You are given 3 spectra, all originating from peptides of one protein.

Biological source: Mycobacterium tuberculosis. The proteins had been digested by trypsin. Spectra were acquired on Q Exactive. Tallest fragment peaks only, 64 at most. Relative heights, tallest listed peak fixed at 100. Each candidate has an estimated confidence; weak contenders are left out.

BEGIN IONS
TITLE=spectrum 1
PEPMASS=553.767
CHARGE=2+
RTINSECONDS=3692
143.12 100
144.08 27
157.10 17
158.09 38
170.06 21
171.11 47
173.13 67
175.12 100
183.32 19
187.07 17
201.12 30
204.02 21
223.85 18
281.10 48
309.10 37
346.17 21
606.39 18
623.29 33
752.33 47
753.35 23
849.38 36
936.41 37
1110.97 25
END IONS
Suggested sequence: GISPEDFWR
Confidence: 99%
Annotated peaks: 143.12 a2 | 158.09 y1-17 | 171.11 b2 | 173.13 internal-IS-28 | 175.12 y1 | 201.12 internal-IS | 623.29 y4 | 752.33 y5 | 849.38 y6 | 936.41 y7

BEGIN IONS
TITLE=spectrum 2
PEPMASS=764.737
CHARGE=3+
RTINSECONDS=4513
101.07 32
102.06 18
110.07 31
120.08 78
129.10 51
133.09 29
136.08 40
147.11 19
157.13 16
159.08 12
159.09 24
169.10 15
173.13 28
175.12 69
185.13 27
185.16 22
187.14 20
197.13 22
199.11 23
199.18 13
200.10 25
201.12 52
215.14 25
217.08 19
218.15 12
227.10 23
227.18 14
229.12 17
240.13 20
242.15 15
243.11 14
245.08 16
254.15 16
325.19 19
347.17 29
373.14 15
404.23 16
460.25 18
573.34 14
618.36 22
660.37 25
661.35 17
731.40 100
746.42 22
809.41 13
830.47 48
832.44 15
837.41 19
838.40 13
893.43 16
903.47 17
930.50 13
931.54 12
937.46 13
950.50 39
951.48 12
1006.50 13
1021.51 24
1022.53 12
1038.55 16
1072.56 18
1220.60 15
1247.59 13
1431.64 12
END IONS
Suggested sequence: DEQITHLLAQANQVASILGDR
Confidence: 99%
Annotated peaks: 101.07 imm Q | 102.06 imm E | 110.07 imm H | 175.12 y1 | 217.08 a2 | 245.08 b2 | 347.17 y3 | 373.14 b3 | 460.25 y4 | 573.34 y5 | 660.37 y6 | 731.40 y7 | 809.41 a7 | 830.47 y8 | 837.41 b7 | 950.50 b8 | 1021.51 b9 | 1072.56 y10

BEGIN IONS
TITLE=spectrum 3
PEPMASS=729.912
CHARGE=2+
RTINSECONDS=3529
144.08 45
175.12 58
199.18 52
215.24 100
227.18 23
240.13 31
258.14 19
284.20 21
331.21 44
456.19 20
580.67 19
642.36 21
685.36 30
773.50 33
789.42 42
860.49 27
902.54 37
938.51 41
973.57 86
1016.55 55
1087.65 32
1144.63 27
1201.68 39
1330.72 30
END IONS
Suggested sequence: KEDLAETLTILGR
Confidence: 99%
Annotated peaks: 175.12 y1 | 240.13 b2-18 | 258.14 b2 | 284.20 internal-ILG | 773.50 y7 | 902.54 y8 | 973.57 y9 | 1201.68 y11 | 1330.72 y12

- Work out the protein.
  MCE-family protein MCE1C (mce1C, A0A654ZVJ4).

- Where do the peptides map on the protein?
  DEQITHLLAQANQVASILGDR (190-210), KEDLAETLTILGR (277-289), GISPEDFWR (329-337).

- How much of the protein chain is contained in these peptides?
  43 of 515 amino acid residues (8%).